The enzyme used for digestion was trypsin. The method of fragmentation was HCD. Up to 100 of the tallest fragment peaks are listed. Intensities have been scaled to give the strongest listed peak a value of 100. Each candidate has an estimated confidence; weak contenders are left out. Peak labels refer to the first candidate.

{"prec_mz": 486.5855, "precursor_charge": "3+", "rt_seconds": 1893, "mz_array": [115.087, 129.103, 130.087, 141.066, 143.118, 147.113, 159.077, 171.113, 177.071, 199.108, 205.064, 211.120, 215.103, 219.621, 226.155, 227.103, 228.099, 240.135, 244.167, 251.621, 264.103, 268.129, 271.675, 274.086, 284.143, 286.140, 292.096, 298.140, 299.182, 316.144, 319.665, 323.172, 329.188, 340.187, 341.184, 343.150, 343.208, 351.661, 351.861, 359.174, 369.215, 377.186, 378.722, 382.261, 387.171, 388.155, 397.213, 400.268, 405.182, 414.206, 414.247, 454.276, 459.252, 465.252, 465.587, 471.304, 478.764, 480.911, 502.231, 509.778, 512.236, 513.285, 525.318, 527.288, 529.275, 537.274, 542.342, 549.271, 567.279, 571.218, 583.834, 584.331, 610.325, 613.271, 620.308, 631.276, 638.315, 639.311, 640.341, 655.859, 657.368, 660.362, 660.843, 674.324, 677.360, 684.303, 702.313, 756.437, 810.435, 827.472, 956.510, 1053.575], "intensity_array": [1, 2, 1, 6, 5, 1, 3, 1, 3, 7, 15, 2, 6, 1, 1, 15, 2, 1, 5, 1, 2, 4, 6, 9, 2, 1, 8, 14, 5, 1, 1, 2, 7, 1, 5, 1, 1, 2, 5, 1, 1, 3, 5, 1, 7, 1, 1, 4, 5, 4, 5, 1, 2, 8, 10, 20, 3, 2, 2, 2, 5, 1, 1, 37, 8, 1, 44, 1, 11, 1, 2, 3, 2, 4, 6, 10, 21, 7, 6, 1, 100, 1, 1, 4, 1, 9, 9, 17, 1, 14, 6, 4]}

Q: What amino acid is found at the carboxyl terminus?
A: Lysine (K)

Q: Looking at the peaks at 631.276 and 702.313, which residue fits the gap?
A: The spacing of 71.037 matches alanine (A), whose residue mass is 71.037.

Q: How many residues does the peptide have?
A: Number of residues: 14.

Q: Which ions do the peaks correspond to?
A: y1 +K (147.11), y2 +P (244.17), y3 +R (400.27), y4 +A (471.30), y5 +A (542.34), y5^2+ (271.68), y6 +D (657.37), y6^2+ (329.19), y7 +V (756.44), y7^2+ (378.72), y8 +A (827.47), y9 +E (956.51), y9^2+ (478.76), y10 +P (1053.58), y10^2+ (527.29), y11^2+ +L (583.83), y13^2+ +GS (655.86), b2 +M(+15.99)G (205.06), b3 +S (292.10), b4 +L (405.18), b5 +P (502.23), b6 +E (631.28), b7 +A (702.31), y1-18 (129.10), y1-17 (130.09), y2-18 (226.16), y4-17 (454.28), y5-17 (525.32), y6-17 (640.34), b2-64 (141.07), b3-64 (228.10), b3-18 (274.09), b4-64 (341.18), b4-18 (387.17), b6-64 (567.28), b6-18 (613.27), b7-64 (638.32), b7-18 (684.30), a2 (177.07), a3 (264.10), a4 (377.19), a7 (674.32), parent-64^3+ (465.25), parent-17^3+ (480.91), internal-AV-28 (143.12), internal-AV (171.11), internal-PE-28 (199.11), internal-VD (215.10), internal-PE (227.10), internal-AVD (286.14), internal-PEA (298.14), internal-AAR (299.18), internal-LPE (340.19), internal-PEAVD (512.24), parent-64^3+ iso1 (465.59)

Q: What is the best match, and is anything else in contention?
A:
  M(+15.99)GSLPEAVDAARPK 0.99

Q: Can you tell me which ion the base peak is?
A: What appears at m/z 657.368 is y6, namely the last 6 residues (DAARPK), charge 1+.

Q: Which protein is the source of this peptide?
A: Forkhead box protein N2 (FOXN2, P32314), residues 30 to 43.

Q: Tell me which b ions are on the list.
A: b2, b3, b4, b5, b6 and b7.